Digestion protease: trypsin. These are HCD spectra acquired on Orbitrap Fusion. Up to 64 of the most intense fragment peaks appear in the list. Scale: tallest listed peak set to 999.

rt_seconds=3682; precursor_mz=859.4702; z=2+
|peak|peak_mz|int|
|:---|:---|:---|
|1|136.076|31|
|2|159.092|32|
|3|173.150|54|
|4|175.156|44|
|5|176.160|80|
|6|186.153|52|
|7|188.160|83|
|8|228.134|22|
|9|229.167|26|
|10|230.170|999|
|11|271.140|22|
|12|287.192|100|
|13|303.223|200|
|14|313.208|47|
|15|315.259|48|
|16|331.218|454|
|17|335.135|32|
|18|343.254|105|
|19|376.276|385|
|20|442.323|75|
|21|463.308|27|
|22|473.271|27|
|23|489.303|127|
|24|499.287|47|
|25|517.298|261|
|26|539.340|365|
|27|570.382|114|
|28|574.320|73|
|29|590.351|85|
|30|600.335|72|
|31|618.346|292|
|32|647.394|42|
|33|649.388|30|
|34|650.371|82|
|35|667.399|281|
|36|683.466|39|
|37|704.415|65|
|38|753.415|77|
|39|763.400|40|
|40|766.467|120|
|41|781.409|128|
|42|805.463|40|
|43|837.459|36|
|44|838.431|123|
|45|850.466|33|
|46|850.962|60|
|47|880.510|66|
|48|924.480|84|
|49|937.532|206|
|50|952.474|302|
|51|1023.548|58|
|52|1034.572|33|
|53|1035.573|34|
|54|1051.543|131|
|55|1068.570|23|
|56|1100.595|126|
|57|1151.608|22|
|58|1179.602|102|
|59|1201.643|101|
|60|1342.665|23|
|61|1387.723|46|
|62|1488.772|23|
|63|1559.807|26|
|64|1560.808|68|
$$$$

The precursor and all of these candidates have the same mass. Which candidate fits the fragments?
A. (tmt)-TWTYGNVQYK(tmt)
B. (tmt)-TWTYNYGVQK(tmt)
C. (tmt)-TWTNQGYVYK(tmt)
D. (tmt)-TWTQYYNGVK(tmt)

A, peptide (tmt)-TWTYGNVQYK(tmt).

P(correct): 99%
Ions assigned: 376.276 [y1] | 539.340 [y2] | 667.399 [y3] | 766.467 [y4] | 880.510 [y5] | 937.532 [y6] | 1100.595 [y7] | 1201.643 [y8] | 1387.723 [y9] | 331.218 [b1] | 517.298 [b2] | 618.346 [b3] | 781.409 [b4] | 838.431 [b5] | 952.474 [b6] | 1051.543 [b7] | 1179.602 [b8] | 1342.665 [b9] | 649.388 [y3-18] | 650.371 [y3-17] | 499.287 [b2-18] | 600.335 [b3-18] | 763.400 [b4-18] | 303.223 [a1] | 489.303 [a2] | 590.351 [a3] | 753.415 [a4] | 924.480 [a6] | 1023.548 [a7] | 1151.608 [a8] | 850.466 [parent-18^2] | 850.962 [parent-17^2] | 228.134 [VQ internal] | 271.140 [GNV internal] | 335.135 [YGN internal] | 136.076 [immonium Y] | 159.092 [immonium W] | 230.170 [cleaved tag]
Another precursor seems to contribute: (tmt)-LVQITQTGPSSK(tmt)/2 at m/z 859.02, with 442.323 [b2] | 463.308 [y2] | 570.382 [b3] | 647.394 [y4] | 683.466 [b4] | 704.415 [y5] | 805.463 [y6] | 1034.572 [y8]